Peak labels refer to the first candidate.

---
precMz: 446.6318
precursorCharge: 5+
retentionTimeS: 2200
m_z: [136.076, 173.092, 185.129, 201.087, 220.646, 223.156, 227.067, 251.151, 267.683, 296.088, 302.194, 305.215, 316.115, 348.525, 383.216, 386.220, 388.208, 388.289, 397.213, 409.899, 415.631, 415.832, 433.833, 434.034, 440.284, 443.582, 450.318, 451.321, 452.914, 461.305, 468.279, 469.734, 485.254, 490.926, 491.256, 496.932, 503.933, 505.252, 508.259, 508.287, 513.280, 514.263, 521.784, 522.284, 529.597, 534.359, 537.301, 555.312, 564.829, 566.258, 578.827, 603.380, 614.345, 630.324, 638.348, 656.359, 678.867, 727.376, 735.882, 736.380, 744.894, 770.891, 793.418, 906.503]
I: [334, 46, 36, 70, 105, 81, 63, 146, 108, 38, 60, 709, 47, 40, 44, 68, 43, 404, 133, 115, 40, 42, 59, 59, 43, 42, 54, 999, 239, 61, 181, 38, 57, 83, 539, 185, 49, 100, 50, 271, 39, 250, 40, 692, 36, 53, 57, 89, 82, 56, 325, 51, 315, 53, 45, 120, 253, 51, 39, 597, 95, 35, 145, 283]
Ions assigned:
  136.076 imm(Y)
  173.092 AE-CO internal
  185.129 LA internal
  201.087 AE internal
  223.156 HL-CO internal
  251.151 HL internal
  305.215 tag ion
  316.115 AED internal
  348.525 b6+++
  386.220 b7+++
  388.208 b4-H2O++
  397.213 b4++
  409.899 b8+++
  433.833 parent-CH4SO^5
  434.034 parent-CH4SO^5 M+1
  440.284 a1+
  451.321 y1+
  452.914 b9+++
  468.279 b1+
  491.256 b10+++
  513.280 b6-H2O++
  522.284 b6++
  534.359 y2-CH4SO+
  537.301 b2-H2O+
  555.312 b2+
  578.827 b7++
  614.345 b8++
  638.348 b3-H2O+
  656.359 b3+
  678.867 b9++
  727.376 b10-H2O++
  736.380 b10++
  793.418 b4+
  906.503 b5+
Sequence: [TMTpro]-YSTHLHLAEDC[Carbamidomethyl]M[Oxidation]K[TMTpro], 0.99
Monoisotopic mass: 2228.1215 Da | Precursor mass error: +0.5 ppm | Protein's organism: Mus musculus | Observed mass: 2228.123 Da

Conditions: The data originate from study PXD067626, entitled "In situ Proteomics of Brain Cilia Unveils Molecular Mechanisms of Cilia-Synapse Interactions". Source organism: Mus musculus. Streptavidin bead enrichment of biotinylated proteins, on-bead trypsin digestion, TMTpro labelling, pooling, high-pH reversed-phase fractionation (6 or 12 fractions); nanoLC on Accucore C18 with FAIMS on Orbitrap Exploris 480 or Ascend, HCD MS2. Recorded for this sample: extract: streptavidin-enriched biotinylated proteins; fraction: fraction 6. The proteins underwent trypsin digestion. The technique used to fragment the peptides was HCD.